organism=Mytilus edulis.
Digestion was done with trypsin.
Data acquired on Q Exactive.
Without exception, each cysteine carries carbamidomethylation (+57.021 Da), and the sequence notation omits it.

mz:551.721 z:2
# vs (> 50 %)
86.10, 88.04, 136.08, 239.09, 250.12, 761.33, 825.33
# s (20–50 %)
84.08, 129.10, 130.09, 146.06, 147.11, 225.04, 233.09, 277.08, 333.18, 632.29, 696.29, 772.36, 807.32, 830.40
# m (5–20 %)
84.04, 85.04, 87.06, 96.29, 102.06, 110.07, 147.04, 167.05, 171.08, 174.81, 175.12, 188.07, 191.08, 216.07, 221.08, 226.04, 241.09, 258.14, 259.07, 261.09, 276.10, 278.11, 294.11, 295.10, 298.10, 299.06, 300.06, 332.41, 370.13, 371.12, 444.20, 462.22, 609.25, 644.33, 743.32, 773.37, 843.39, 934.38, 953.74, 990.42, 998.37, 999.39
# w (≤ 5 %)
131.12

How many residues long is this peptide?
The peptide has 9 residues.

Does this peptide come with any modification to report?
Yes, specifically oxidation on M5.

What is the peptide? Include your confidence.
NYESM[Oxidation]EGEK
How sure: very high, 99%

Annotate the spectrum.
250.12  a2
136.08  imm. Y
761.33  y7-CH4SO
825.33  y7
129.10  y1-H2O
696.29  y6
632.29  y6-CH4SO
147.11  y1
84.08  imm. K-NH3
333.18  y3
807.32  y7-H2O
130.09  y1-NH3
87.06  a1
278.11  b2
462.22  y4
102.06  imm. E
609.25  y5
261.09  b2-NH3
258.14  y2-H2O
444.20  y4-H2O
84.04  imm. E-H2O

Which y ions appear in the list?
y1, y3, y4, y5, y6 and y7.